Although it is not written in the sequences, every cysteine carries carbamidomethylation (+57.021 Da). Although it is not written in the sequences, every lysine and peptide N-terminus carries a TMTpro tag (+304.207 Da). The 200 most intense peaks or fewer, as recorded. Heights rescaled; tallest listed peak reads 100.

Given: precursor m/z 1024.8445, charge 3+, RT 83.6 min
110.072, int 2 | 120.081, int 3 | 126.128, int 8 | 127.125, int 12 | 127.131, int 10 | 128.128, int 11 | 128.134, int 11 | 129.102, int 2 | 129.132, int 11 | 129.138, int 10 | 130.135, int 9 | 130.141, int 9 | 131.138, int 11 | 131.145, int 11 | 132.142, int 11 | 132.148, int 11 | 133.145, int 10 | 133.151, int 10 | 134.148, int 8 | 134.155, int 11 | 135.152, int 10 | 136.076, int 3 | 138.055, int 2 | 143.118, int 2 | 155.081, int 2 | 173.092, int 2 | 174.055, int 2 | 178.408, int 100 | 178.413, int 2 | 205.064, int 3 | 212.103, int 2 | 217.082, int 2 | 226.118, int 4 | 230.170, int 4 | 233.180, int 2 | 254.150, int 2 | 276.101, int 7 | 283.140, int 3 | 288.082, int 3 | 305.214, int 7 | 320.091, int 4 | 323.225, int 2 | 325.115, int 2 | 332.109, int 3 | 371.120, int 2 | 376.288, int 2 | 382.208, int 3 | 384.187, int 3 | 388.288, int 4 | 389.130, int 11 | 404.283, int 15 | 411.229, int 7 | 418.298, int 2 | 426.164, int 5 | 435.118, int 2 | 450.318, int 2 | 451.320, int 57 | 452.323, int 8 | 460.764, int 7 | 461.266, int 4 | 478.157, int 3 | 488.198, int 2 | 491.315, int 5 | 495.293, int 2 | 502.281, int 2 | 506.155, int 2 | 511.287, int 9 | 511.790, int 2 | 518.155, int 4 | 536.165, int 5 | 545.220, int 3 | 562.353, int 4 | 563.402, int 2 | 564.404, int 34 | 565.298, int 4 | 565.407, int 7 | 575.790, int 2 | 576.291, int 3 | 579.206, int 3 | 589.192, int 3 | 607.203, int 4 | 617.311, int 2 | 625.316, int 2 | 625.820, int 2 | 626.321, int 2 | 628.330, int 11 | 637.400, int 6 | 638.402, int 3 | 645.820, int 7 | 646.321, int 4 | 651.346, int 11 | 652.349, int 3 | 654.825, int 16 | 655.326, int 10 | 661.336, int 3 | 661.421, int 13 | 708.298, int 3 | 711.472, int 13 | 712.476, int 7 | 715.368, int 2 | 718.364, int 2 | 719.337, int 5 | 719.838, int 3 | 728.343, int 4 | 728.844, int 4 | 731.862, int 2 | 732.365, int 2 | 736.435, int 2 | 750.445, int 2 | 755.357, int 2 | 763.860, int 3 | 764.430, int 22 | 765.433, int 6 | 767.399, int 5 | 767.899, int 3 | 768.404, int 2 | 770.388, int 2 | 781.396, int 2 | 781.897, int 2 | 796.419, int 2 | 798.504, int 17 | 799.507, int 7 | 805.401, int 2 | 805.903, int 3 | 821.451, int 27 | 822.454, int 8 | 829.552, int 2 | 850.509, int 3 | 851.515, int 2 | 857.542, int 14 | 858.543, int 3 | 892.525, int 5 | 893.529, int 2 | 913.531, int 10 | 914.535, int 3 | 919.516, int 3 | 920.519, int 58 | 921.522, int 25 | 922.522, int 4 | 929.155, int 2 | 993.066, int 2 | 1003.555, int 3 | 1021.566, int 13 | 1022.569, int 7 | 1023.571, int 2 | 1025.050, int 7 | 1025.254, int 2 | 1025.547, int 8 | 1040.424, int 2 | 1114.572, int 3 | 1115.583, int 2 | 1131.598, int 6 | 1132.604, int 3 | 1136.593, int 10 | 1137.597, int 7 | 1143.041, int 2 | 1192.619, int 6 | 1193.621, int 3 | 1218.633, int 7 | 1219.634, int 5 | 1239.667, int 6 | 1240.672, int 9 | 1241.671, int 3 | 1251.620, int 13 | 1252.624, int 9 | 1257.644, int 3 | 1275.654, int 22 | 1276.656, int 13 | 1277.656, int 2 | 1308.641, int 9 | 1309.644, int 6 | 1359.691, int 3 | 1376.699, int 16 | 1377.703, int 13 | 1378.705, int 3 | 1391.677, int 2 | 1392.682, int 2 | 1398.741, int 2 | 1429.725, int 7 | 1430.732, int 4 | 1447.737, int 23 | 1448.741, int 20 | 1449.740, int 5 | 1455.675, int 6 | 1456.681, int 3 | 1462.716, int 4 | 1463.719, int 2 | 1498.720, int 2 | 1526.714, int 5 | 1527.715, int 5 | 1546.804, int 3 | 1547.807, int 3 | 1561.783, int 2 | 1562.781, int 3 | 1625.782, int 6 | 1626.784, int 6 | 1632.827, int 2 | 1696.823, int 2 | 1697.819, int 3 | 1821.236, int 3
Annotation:
451.320: y(1)+ +K
564.404: y(2)+ +L
711.472: y(3)+ +F
798.504: y(4)+ +S
913.531: y(5)+ +D
1131.598: y(6)+ +W[Dioxidation]
1218.633: y(7)+ +S
1275.654: y(8)+ +G
1376.699: y(9)+ +T
1447.737: y(10)+ +A
1546.804: y(11)+ +V
404.283: b(1)+ +V
491.315: b(2)+ +S
651.346: b(3)+ +C
764.430: b(4)+ +L
821.451: b(5)+ +G
920.519: b(6)+ +V
1021.566: b(7)+ +T
1136.593: b(8)+ +D
1251.620: b(9)+ +D
1308.641: b(10)+ +G
1455.675: b(11)+ +M[Oxidation]
1526.714: b(12)+ +A
1625.782: b(13)+ +V
1696.823: b(14)+ +A
1114.572: y(6)-NH3+
1257.644: y(8)-H2O+
1429.725: y(10)-H2O+
715.368: y(10)-H2O++
1003.555: b(7)-H2O+
1391.677: b(11)-CH4SO+
1462.716: b(12)-CH4SO+
1561.783: b(13)-CH4SO+
1632.827: b(14)-CH4SO+
376.288: a(1)+
736.435: a(4)+
892.525: a(6)+
1498.720: a(12)+
155.081: int. AT-H2O
173.092: int. AT
205.064: int. GM[Oxidation]
217.082: int. TD
276.101: int. GM[Oxidation]A
288.082: int. DDG
320.091: int. DGM[Oxidation]
332.109: int. TDD
389.130: int. TDDG
435.118: int. DDGM[Oxidation]
478.157: int. GSW[Dioxidation]D
120.081: Imm-F
305.214: whole tag
126.128: reporter ion
127.125: reporter ion
127.131: reporter ion
128.128: reporter ion
128.134: reporter ion
129.132: reporter ion
129.138: reporter ion
130.135: reporter ion
130.141: reporter ion
131.138: reporter ion
131.145: reporter ion
132.142: reporter ion
132.148: reporter ion
133.145: reporter ion
133.151: reporter ion
134.148: reporter ion
134.155: reporter ion
135.152: reporter ion
452.323: y(1)+ isotope
565.407: y(2)+ isotope
652.349: b(3)+ isotope
712.476: y(3)+ isotope
765.433: b(4)+ isotope
799.507: y(4)+ isotope
822.454: b(5)+ isotope
893.529: a(6)+ isotope
914.535: y(5)+ isotope
921.522: b(6)+ isotope
922.522: b(6)+ 2nd isotope
1022.569: b(7)+ isotope
1023.571: b(7)+ 2nd isotope
1115.583: y(6)-NH3+ isotope
1132.604: y(6)+ isotope
1137.597: b(8)+ isotope
1219.634: y(7)+ isotope
1252.624: b(9)+ isotope
1276.656: y(8)+ isotope
1277.656: y(8)+ 2nd isotope
1309.644: b(10)+ isotope
1377.703: y(9)+ isotope
1378.705: y(9)+ 2nd isotope
1392.682: b(11)-CH4SO+ isotope
1430.732: y(10)-H2O+ isotope
1448.741: y(10)+ isotope
1449.740: y(10)+ 2nd isotope
1456.681: b(11)+ isotope
1463.719: b(12)-CH4SO+ isotope
1527.715: b(12)+ isotope
1547.807: y(11)+ isotope
1562.781: b(13)-CH4SO+ isotope
1626.784: b(13)+ isotope
1697.819: b(14)+ isotope
Candidates:
* VSCLGVTDDGM[Oxidation]AVATGSW[Dioxidation]DSFLK (highly likely, 90%)
Chemical formula: C120[13C]14H212N28[15N]4O45S2 | Mass error: +1.3 ppm | Cleavages seen: 22 of 22 | Order not fixed by the main ion series: none

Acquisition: The origin of the sample is Homo sapiens. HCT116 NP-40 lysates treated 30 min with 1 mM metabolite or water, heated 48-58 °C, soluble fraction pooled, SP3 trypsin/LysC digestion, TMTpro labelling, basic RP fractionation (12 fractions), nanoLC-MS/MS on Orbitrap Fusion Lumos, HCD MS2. Sample details: strain: HCT116; material: cell lysate; extract: soluble fraction after 48-58 °C heat gradient; multiplexed treatments: water control, O-acetyl-ADP-ribose, ADP-ribose, nicotinamide, NAD, AMP (1 mM each). Digest: trypsin. Note that the data were acquired on Orbitrap Fusion Lumos with HCD fragmentation.